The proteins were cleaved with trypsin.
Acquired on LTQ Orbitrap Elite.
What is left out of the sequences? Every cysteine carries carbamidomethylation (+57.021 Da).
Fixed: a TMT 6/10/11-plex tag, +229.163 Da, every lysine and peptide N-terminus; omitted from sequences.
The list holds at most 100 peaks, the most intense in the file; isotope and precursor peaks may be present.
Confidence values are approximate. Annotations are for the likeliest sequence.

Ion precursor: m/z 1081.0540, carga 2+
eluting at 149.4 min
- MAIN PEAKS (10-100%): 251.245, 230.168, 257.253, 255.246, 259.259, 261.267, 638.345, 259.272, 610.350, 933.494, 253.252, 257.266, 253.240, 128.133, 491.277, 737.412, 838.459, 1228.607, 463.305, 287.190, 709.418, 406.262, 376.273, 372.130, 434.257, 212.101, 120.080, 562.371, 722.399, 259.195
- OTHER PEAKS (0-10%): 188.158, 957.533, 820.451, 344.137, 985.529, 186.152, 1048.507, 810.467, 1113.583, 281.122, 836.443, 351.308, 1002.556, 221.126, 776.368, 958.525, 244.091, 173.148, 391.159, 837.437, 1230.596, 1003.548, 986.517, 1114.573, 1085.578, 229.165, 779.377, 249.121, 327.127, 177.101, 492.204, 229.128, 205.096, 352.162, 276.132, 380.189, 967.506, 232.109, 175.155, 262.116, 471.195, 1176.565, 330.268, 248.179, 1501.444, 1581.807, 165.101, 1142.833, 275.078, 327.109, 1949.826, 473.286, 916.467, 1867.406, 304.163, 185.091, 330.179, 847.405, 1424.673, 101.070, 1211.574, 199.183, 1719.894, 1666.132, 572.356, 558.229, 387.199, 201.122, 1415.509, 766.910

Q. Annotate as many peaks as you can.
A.
  376.27 y1
  463.31 y2
  562.37 y3
  722.40 y4
  836.44 y5
  933.49 y6
  287.19 b1
  434.26 b2
  491.28 b3
  638.35 b4
  737.41 b5
  838.46 b6
  985.53 b7
  1113.58 b8
  1228.61 b9
  916.47 y6-NH3
  820.45 b6-H2O
  1211.57 b9-NH3
  259.20 a1
  406.26 a2
  610.35 a4
  709.42 a5
  810.47 a6
  957.53 a7
  304.16 GFV internal
  327.13 DPN internal
  352.16 FGF internal
  372.13 PNC internal
  391.16 FQD internal
  471.20 PNCV internal
  492.20 TFQD internal
  558.23 PNCVS internal
  101.07 Q immonium
  120.08 F immonium
  230.17 cleaved tag
  128.13 reporter

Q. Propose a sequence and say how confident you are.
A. GFGFVTFQDPNCVSK (0.99)